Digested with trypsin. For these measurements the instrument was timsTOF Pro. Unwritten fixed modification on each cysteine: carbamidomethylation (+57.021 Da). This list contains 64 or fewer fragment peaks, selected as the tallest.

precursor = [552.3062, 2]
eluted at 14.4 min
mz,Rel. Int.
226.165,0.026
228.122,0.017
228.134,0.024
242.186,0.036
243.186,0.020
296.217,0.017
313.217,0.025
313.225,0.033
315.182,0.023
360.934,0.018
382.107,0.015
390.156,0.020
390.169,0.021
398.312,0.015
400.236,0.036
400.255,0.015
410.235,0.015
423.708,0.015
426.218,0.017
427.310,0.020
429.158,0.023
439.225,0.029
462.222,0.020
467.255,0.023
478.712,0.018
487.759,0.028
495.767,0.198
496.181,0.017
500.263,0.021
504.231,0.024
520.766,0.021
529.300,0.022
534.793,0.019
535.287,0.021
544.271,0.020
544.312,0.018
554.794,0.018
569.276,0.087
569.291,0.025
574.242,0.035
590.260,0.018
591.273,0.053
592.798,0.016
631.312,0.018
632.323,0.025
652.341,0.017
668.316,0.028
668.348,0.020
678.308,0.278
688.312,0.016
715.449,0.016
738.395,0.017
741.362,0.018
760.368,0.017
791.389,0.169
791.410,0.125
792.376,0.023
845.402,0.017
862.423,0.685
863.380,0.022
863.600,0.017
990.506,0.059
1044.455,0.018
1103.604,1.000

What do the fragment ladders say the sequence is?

A precursor at m/z 552.3062 with charge 2+ means a neutral mass of 1102.598 Da.

y series (read from the C-terminus; start 19.018, water plus a proton):
y 462.222: +443.204 = residues left unassigned
y 591.273: +129.051 = E
y 678.308: +87.035 = S
y 791.389: +113.081 = L/I
y 862.423: +71.034 = A
y 990.506: +128.083 = K
Between the last y ion and the whole peptide (MH+): 113.10 = L/I

The b-ion series, read from the N-terminus, with a start of 1.007 (one proton):
b2 242.186: +241.179 = a gap consistent with K + L/I
b3 313.225: +71.039 = A

The steps fix LKALSE(443.204 Da), where a mass stands for residues that they leave open. Read L as L or I.

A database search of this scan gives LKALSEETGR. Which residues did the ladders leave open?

ETGR weighs 443.213, for the gap of 443.204.
Calculated mass 1102.598 Da; observed 1102.598 Da.

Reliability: 0.99
Fragment annotation: 462.222 is y4, 591.273 is y5, 678.308 is y6, 791.389 is y7, 862.423 is y8, 990.506 is y9, 495.767 is y9²⁺, 242.186 is b2, 313.225 is b3, 315.182 is y3-H2O, 574.242 is y5-NH3, 845.402 is y8-NH3, 1103.604 is prec, 400.255 is int. KALS